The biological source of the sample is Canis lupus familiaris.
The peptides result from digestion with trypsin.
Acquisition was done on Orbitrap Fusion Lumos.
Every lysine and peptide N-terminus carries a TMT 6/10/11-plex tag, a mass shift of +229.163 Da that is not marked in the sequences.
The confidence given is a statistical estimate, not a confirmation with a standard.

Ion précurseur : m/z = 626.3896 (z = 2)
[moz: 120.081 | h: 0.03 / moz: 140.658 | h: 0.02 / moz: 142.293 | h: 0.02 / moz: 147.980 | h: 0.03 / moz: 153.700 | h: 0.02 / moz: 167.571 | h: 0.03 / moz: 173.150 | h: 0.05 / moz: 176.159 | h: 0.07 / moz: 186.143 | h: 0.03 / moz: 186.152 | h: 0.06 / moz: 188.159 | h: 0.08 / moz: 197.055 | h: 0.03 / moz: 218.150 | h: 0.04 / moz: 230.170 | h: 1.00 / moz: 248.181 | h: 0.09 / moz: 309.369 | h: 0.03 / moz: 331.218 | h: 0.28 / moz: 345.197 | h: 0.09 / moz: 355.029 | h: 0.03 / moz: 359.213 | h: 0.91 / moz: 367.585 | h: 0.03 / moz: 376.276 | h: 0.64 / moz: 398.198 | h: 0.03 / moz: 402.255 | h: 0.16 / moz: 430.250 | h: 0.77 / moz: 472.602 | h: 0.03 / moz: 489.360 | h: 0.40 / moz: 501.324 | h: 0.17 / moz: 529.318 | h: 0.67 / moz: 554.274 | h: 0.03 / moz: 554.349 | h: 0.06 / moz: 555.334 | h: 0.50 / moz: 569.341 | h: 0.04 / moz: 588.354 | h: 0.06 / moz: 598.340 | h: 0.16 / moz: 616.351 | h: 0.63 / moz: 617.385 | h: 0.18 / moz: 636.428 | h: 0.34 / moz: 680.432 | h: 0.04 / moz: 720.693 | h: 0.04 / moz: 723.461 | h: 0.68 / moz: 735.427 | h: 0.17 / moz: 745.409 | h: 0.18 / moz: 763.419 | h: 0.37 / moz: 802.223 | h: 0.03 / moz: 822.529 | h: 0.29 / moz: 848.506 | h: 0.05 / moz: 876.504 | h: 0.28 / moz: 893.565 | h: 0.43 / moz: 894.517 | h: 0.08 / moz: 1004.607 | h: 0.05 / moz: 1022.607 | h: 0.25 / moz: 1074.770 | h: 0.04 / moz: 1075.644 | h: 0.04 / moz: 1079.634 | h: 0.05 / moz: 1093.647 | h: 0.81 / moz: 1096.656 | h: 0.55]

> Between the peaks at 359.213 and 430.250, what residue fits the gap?
The match is alanine (A): gap 71.037, residue mass 71.037.

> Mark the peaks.
376.276 y1, 489.360 y2, 636.428 y3, 723.461 y4, 822.529 y5, 893.565 y6, 359.213 b1, 430.250 b2, 529.318 b3, 616.351 b4, 763.419 b5, 876.504 b6, 598.340 b4-H2O, 745.409 b5-H2O, 331.218 a1, 402.255 a2, 501.324 a3, 588.354 a4, 735.427 a5, 848.506 a6, 617.385 precursor-H2O(2+), 120.081 immonium F, 230.170 whole tag

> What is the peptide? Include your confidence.
EAVSFLK, 0.99

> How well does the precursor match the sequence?
With a calculated m/z of 626.3893, the error comes to +0.5 ppm.